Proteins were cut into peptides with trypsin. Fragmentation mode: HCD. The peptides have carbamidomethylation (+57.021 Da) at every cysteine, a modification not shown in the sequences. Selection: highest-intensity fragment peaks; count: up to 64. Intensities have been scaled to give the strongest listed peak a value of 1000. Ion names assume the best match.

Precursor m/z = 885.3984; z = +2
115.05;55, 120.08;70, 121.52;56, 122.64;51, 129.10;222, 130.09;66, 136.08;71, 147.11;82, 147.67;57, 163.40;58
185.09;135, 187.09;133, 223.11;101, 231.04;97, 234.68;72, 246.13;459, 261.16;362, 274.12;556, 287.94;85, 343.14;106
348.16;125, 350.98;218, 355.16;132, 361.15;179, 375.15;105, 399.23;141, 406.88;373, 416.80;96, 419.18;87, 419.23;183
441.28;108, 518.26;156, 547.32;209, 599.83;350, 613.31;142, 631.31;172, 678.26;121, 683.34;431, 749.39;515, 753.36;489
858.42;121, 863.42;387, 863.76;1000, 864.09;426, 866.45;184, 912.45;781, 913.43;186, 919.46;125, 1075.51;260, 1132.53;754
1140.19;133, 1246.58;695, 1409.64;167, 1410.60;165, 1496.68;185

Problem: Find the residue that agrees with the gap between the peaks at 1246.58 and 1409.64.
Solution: The residue mass of tyrosine (Y) is 163.06, which matches the gap of 163.06.

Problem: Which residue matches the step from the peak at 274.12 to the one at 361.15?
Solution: That is a gap of 87.03, so it matches serine (S) (residue mass 87.03).

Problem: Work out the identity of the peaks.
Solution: 547.32 y5; 749.39 y7; 912.45 y8; 1075.51 y9; 1132.53 y10; 1246.58 y11; 1409.64 y12; 1496.68 y13; 274.12 b2; 361.15 b3; 343.14 b3-H2O; 678.26 b6-NH3; 246.13 a2; 136.08 immonium Y

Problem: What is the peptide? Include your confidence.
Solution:
* SWSYNGYYSDLSTAR (confident)

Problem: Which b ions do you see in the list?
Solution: b2 and b3.